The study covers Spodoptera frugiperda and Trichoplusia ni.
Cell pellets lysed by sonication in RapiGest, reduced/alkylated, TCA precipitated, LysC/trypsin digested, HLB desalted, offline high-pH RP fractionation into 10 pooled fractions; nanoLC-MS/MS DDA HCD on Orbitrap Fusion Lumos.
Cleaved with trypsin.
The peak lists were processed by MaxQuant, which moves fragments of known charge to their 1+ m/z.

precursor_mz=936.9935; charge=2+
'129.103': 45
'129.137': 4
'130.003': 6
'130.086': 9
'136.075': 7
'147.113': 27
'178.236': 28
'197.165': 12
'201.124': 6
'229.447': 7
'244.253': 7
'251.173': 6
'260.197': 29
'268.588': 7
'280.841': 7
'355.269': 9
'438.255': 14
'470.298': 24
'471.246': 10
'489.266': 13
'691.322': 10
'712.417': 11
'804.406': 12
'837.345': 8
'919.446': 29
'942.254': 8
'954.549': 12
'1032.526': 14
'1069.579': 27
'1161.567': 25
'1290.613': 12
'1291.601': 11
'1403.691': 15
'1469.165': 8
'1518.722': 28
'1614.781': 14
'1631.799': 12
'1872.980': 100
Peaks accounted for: {"147.113": "y(1) +K", "260.197": "y(2) +I", "489.266": "y(4) +ND", "691.322": "y(6) +SD", "804.406": "y(7) +L", "919.446": "y(8) +D", "1032.526": "y(9) +L", "1161.567": "y(10) +E", "1290.613": "y(11) +E", "1403.691": "y(12) +L", "1518.722": "y(13) +D", "1631.799": "y(14) +L", "355.269": "b(3) +KLL", "470.298": "b(4) +D", "712.417": "b(6) +LE", "954.549": "b(8) +EL", "1069.579": "b(9) +D", "129.103": "y(1)-H2O", "130.086": "y(1)-NH3", "1614.781": "y(14)-NH3", "1872.980": "precursor", "201.124": "int(LS)", "471.246": "int(LDLE)"}
Sequence: KLLDLEELDLSDNDIK
Probability correct: 0.99
Also possible: none
Theoretical neutral mass: 1871.9728 Da
Precursor error: -0.2 ppm
Share of listed intensity explained: 78%
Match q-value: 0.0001
Measured neutral mass: 1871.972 Da
Residues the ladder does not order: K1-L2, S11-D12, N13-D14